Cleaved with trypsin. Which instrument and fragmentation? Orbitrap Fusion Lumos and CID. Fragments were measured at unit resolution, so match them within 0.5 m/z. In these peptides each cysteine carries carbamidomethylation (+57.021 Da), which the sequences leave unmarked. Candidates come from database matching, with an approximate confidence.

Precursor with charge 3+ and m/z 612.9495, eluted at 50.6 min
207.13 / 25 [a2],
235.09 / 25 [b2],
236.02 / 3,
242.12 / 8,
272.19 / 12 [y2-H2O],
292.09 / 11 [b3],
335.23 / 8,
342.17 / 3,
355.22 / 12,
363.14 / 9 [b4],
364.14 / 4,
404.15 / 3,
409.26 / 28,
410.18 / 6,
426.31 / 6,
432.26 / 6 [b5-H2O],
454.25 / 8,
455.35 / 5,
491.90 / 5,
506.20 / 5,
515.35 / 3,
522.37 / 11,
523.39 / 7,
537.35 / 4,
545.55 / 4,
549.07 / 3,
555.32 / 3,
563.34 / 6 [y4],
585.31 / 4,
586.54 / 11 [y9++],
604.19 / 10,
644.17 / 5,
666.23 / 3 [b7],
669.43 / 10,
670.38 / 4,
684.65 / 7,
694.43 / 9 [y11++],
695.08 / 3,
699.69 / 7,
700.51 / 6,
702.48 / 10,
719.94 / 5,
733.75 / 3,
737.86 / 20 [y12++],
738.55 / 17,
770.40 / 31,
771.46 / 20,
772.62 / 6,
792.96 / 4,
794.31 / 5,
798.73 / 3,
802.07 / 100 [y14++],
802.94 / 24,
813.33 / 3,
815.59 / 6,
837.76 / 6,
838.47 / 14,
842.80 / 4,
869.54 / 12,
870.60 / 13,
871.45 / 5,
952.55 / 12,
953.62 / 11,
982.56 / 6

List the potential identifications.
{"YAGASTDFNPIHWSDR": "99%"}

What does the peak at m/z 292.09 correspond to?
The ion b3 accounts for m/z 292.09: the first 3 residues (YAG), charge 1+.